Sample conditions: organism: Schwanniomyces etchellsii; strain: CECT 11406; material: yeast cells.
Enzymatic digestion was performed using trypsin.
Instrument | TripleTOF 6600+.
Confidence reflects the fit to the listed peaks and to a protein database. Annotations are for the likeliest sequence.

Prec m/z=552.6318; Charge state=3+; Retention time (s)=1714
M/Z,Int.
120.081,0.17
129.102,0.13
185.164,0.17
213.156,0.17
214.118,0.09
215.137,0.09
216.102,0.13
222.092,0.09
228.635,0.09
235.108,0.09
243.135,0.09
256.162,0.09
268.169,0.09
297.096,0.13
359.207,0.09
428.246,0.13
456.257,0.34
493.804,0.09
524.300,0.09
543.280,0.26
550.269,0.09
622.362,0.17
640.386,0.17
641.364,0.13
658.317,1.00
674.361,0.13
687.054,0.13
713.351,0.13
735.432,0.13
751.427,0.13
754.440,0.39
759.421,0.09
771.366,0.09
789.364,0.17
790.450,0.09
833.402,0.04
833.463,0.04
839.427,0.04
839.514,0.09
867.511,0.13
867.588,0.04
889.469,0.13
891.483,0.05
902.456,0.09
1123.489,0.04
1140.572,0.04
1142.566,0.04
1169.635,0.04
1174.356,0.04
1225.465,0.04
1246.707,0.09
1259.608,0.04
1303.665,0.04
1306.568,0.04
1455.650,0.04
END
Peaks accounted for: 359.207 = y3 +SPR, 456.257 = y4 +P, 228.635 = y4 2+, 543.280 = y5 +S, 658.317 = y6 +D, 789.364 = y7 +M, 902.456 = y8 +L, 213.156 = b2 +LV, 428.246 = b4 +SQ, 754.440 = b7 +LVN, 713.351 = y13-H2O 2+, 524.300 = b5-NH3, 185.164 = a2, 214.118 = VN internal
Call: LVSQLVNLMDSPSPR
Certainty: 0.99
Formula: C71H122N20O23S; Calculated mass: 1654.8712 Da; Precursor mass error: +1.4 ppm; Matched intensity: 48%; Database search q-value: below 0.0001